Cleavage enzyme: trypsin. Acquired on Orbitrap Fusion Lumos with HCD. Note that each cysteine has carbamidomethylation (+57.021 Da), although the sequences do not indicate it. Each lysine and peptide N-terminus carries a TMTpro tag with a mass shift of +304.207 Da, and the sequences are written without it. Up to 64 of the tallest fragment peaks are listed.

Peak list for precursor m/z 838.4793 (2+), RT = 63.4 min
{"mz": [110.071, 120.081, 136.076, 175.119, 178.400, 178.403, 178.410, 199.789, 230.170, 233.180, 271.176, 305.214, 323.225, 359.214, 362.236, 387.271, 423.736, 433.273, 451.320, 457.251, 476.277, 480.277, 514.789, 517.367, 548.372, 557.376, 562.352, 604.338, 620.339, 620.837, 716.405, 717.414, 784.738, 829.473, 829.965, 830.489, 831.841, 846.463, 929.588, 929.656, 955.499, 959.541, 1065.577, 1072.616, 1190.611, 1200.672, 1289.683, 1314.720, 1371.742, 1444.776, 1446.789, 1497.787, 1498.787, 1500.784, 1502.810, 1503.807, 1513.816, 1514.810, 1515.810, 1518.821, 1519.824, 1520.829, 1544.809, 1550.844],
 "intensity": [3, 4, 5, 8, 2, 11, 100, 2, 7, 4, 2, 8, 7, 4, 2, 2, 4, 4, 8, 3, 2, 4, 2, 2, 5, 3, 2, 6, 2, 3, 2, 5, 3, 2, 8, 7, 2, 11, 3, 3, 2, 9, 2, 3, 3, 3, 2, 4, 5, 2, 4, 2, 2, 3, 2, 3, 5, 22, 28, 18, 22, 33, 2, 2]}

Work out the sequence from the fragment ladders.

Precursor (2+) at m/z 838.4793: neutral mass 1674.944 Da.

y ions read from the C-terminal end; the starting point is water plus a proton (19.018):
y1 175.119: +156.101 = R
y3 387.271: +212.152 = a gap that could be L/I + V
y5 557.376: +170.105 = a gap that could be A + V, or G + L/I
y7 830.489: +273.113 = a gap that could be C(+57.02) + L/I, or S + W
y9 1072.616: +242.127 = a gap that could be E + L/I
y10 1200.672: +128.056 = Q
y11 1314.720: +114.048 = N
From: last y ion; to: whole peptide (MH+); difference: 361.23 = G with the terminal +304.21

From the N-terminus, the b series, with one proton (1.007) as its origin:
b1 362.236: +361.229 = G with the terminal +304.21
b2 476.277: +114.041 = N
b3 604.338: +128.061 = Q
b4 717.414: +113.076 = L/I
b5 846.463: +129.049 = E
b6 959.541: +113.078 = L/I
b8 1190.611: +231.070 = a gap that could be A + C(+57.02)
b9 1289.683: +99.072 = V
From: last b ion; to: whole peptide (MH+ - H2O); difference: 368.26 = an unresolved gap

From b 959.541, y 557.376 and the neutral mass: 160.04 = C(+57.02)
From b 1190.611, y 557.376 and the neutral mass: 71.03 = A

Putting the steps together: GNQLELCAV[212.152]R. This is not a full sequence. I and L are not distinguished.

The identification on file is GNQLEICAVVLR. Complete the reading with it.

The gap of 212.152 is VL, calculated 212.152.
Whole peptide: calculated 1674.941 Da, measured 1674.944.

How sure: near certain
Assignments:
175.12	y1
271.18	y2-NH3
305.21	cleaved tag
362.24	b1
387.27	y3
476.28	b2
557.38	y5
604.34	b3
717.41	b4
829.47	precursor-H2O 2+
829.97	precursor-NH3 2+
830.49	y7
846.46	b5
959.54	b6
1072.62	y9
1190.61	b8
1200.67	y10
1289.68	b9
1314.72	y11